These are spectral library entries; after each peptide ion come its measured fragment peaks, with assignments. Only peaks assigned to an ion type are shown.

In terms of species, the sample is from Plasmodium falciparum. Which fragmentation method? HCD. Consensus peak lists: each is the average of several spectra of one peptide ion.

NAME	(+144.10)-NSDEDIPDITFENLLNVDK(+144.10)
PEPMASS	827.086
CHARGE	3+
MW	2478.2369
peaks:
(102.055 | 12) = Imm-E
(145.109 | 20) = tag ion
(259.153 | 9) = b1
(291.216 | 100) = y1
(326.172 | 23) = int(DIP)
(406.244 | 24) = y2
(461.212 | 17) = b3
(505.313 | 14) = y3
(590.256 | 9) = b4
(601.337 | 9) = y4-18
(619.356 | 28) = y4
(705.284 | 90) = b5
(732.440 | 25) = y5
(818.369 | 63) = b6
(1030.450 | 17) = b8
Probability correct: 99%

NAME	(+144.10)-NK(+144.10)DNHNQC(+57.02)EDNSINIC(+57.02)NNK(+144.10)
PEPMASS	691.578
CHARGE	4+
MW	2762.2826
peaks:
(110.072 | 100) = Imm-H
(133.044 | 13) = Imm-C(cam)
(145.109 | 41) = tag ion
(184.073 | 13) = int(NS-18)
(200.141 | 22) = int(IN-28)
(202.083 | 8) = int(NS)
(228.136 | 10) = int(IN)
(229.095 | 16) = int(NN)
(230.079 | 10) = int(DN)
(252.111 | 20) = int(NH)
(259.154 | 9) = b1
(291.217 | 91) = y1
(323.694 | 10) = b3^2
(388.234 | 15) = y2-17
(405.261 | 45) = y2
(449.246 | 14) = b5^2
(497.753 | 8) = b6-17^2
(502.278 | 19) = y3-17
(506.267 | 34) = b6^2
(515.235 | 10) = b10^3
(519.305 | 47) = y3
(561.784 | 10) = b7-17^2
(570.298 | 30) = b7^2
(646.382 | 38) = b3
(650.313 | 12) = b8^2
(662.310 | 20) = y4-17
(679.336 | 66) = y4
(714.835 | 19) = b9^2
(760.427 | 17) = b4
(763.344 | 8) = b10-18^2
(763.837 | 14) = b10-17^2
(772.349 | 40) = b10^2
(792.420 | 13) = y5
(820.362 | 8) = b11-18^2
(820.860 | 15) = b11-17^2
(829.371 | 31) = b11^2
(863.882 | 27) = b12-18^2
(872.886 | 15) = b12^2
(889.437 | 9) = y6-17
(897.485 | 15) = b5
(906.467 | 25) = y6
(1011.526 | 13) = b6
Probability correct: 99%

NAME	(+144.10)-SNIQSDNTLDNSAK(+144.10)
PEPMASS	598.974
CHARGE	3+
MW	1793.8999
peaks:
(145.108 | 22) = tag ion
(185.056 | 10) = int(SD-18)
(187.145 | 9) = int(TL-28)
(198.088 | 8) = int(QS-18)
(200.140 | 6) = int(NI-28)
(202.083 | 11) = int(NS)
(203.067 | 8) = int(SD)
(215.139 | 5) = int(TL)
(216.098 | 12) = int(QS)
(228.135 | 5) = int(NI)
(230.078 | 17) = int(DN)
(232.142 | 5) = b1
(291.216 | 100) = y1
(299.099 | 6) = int(SDN-18)
(317.110 | 7) = int(SDN)
(346.185 | 30) = b2
(362.253 | 44) = y2
(431.275 | 28) = a3
(449.286 | 35) = y3
(459.270 | 54) = b3
(546.302 | 15) = y4-17
(559.337 | 6) = a4
(563.329 | 48) = y4
(587.330 | 54) = b4
(656.349 | 5) = b5-18
(660.348 | 9) = y5-18
(661.331 | 24) = y5-17
(674.364 | 11) = b5
(678.357 | 78) = y5
(774.416 | 6) = y6-17
(789.387 | 30) = b6
(791.443 | 19) = y6
(903.431 | 22) = b7
(986.471 | 16) = b8-18
(1004.482 | 11) = b8
Probability correct: 99%